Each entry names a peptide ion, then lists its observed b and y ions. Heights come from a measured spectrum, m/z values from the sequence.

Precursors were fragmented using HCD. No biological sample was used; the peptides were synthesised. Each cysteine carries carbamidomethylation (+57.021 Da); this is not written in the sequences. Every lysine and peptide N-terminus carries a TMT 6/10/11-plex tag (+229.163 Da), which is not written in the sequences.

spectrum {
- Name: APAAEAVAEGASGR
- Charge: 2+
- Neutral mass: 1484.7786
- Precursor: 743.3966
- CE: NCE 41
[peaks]
175.12 = 29 "y(1)",
232.14 = 9 "y(2)",
301.21 = 100 "b(1)",
319.17 = 8 "y(3)",
390.21 = 6 "y(4)",
398.26 = 8 "b(2)",
447.23 = 71 "y(5)",
469.30 = 17 "b(3)",
540.33 = 17 "b(4)",
576.27 = 10 "y(6)",
593.30 = 1 "y(13)++",
647.31 = 23 "y(7)",
669.38 = 40 "b(5)",
740.41 = 51 "b(6)",
746.38 = 14 "y(8)",
817.42 = 39 "y(9)",
839.48 = 16 "b(7)",
910.52 = 8 "b(8)",
946.46 = 12 "y(10)",
1017.50 = 17 "y(11)",
1039.56 = 4 "b(9)",
1088.53 = 14 "y(12)",
1096.58 = 3 "b(10)",
1185.59 = 80 "y(13)"
}

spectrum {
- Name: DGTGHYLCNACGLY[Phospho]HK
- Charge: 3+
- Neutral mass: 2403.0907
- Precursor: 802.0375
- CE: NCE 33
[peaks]
257.17 = 11 "y(2)++",
345.20 = 20 "b(1)",
349.18 = 86 "b(5)++",
376.28 = 97 "y(1)",
378.69 = 23 "y(3)++",
430.71 = 82 "b(6)++",
435.23 = 14 "y(4)++",
463.74 = 39 "y(5)++",
487.25 = 41 "b(7)++",
513.33 = 75 "y(2)",
543.75 = 42 "y(6)++",
560.29 = 31 "b(4)",
567.27 = 38 "b(8)++",
579.27 = 31 "y(7)++",
624.29 = 69 "b(9)++",
636.29 = 11 "y(8)++",
659.81 = 100 "b(10)++",
697.35 = 69 "b(5)",
716.31 = 32 "y(9)++",
739.82 = 27 "b(11)++",
756.36 = 54 "y(3)",
768.33 = 42 "b(12)++",
772.85 = 18 "y(10)++",
824.87 = 23 "b(13)++",
854.38 = 16 "y(11)++",
860.41 = 47 "b(6)",
869.45 = 24 "y(4)",
926.47 = 56 "y(5)",
946.39 = 24 "b(14)++",
973.49 = 34 "b(7)",
1030.46 = 15 "y(15)++",
1086.50 = 23 "y(6)",
1133.52 = 11 "b(8)",
1157.54 = 24 "y(7)",
1247.57 = 12 "b(9)",
1271.58 = 18 "y(8)",
1318.60 = 12 "b(10)"
}

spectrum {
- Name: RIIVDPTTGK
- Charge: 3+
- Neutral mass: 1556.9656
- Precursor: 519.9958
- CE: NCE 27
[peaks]
413.77 = 100 "b(5)++",
433.30 = 5 "y(2)",
534.34 = 5 "y(3)",
732.45 = 35 "y(5)"
}

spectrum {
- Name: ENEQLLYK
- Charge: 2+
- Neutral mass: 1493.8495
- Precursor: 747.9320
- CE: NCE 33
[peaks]
359.21 = 59 "b(1)",
376.28 = 84 "y(1)",
473.26 = 29 "b(2)",
539.34 = 100 "y(2)",
602.30 = 60 "b(3)",
652.42 = 79 "y(3)",
730.36 = 84 "b(4)",
765.51 = 50 "y(4)",
843.44 = 98 "b(5)",
893.57 = 39 "y(5)",
956.53 = 96 "b(6)",
1022.61 = 17 "y(6)",
1119.59 = 47 "b(7)",
1136.65 = 40 "y(7)"
}